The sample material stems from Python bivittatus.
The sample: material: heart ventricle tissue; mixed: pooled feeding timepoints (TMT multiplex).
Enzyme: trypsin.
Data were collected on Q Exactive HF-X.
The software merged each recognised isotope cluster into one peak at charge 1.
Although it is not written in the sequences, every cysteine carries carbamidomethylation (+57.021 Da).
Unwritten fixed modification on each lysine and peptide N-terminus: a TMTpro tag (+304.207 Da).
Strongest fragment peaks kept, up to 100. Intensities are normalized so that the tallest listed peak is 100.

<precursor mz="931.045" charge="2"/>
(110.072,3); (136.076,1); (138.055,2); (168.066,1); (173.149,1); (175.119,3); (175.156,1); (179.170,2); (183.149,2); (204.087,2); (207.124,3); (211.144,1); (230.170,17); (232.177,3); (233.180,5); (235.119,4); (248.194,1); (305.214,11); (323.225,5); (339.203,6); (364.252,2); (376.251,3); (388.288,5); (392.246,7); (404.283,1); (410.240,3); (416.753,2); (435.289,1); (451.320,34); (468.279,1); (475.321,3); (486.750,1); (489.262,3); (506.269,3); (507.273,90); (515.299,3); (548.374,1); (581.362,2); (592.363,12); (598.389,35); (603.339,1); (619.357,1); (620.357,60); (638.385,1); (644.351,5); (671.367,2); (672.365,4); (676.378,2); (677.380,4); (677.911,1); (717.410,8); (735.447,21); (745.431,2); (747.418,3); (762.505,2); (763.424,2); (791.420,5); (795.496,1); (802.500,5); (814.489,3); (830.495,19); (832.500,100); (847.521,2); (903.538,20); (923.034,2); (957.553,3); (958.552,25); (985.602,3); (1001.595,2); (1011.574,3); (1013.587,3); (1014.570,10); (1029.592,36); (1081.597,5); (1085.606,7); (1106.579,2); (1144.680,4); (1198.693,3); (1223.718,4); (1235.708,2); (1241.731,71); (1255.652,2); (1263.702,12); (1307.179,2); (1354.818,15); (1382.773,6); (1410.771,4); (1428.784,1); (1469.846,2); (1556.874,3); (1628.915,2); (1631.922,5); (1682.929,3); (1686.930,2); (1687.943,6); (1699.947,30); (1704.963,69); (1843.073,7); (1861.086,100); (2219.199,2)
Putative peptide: SDIPIQAPHFK
Estimated confidence: almost certain, 99%
Next best: none
Modifications: only the fixed ones
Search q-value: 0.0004
Protein's organism: Python bivittatus
Precursor neutral mass: 1860.075 Da
Order not fixed by the main ion series: none
Fragment assignments:
110.072: imm H
183.149: internal IP-CO
207.124: internal PH-CO
211.144: internal IP
235.119: internal PH
305.214: whole tag
339.203: internal PIQ
364.252: a1
392.246: b1
410.240: internal PIQA
451.320: y1
489.262: b2-H2O
507.273: b2
581.362: y2-NH3
592.363: a3
598.389: y2
620.357: b3
644.351: internal PIQAPH
677.911: y9++
717.410: b4
735.447: y3
802.500: a5
814.489: y4-H2O
830.495: b5
832.500: y4
903.538: y5
958.552: b6
1001.595: a7
1011.574: b7-H2O
1014.570: y6-NH3
1029.592: b7
1144.680: y7
1235.708: a9
1241.731: y8
1263.702: b9
1354.818: y9
1382.773: a10
1410.771: b10
1469.846: y10
1861.086: precursor